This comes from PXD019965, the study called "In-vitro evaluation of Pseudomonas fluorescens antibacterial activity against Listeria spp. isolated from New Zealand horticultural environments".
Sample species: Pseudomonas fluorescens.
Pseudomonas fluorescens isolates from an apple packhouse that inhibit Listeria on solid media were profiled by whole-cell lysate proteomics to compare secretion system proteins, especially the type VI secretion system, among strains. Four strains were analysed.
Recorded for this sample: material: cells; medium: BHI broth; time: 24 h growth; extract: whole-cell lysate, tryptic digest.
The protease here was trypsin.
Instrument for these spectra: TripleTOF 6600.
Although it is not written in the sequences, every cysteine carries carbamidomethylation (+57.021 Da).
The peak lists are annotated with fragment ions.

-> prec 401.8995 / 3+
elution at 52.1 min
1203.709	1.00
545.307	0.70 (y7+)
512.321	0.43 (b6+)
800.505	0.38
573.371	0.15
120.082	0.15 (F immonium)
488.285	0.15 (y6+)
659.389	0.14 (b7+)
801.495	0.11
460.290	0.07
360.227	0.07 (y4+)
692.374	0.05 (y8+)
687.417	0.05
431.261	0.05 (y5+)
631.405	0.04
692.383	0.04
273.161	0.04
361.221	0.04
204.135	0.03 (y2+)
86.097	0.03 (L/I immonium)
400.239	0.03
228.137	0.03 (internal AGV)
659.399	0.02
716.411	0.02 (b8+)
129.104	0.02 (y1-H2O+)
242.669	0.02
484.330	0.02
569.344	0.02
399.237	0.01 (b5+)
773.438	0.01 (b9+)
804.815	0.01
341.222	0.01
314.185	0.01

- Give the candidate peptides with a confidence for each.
  GGKVGLFGGAGVGK
Estimated probability: 0.99
Alternative assignments: none